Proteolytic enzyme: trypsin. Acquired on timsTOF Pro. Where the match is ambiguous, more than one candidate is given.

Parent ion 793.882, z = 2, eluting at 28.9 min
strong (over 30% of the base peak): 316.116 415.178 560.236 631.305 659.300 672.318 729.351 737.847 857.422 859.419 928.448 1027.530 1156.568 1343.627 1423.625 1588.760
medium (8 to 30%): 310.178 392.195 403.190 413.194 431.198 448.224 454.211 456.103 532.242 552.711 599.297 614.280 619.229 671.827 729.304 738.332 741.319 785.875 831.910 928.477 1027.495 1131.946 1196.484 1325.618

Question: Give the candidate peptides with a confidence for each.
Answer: LMGEEVAQYQGAYK (prob. 0.99)

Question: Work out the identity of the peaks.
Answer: 310.178 (y2) | 316.116 (int(GEE)) | 431.198 (b4) | 560.236 (b5) | 659.300 (b6) | 671.827 (y12^2+) | 729.351 (y6) | 857.422 (y7) | 928.448 (y8) | 1027.530 (y9) | 1156.568 (y10) | 1325.618 (y12-NH3) | 1423.625 (b13-NH3)

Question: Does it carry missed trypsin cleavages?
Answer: Missed sites: 0.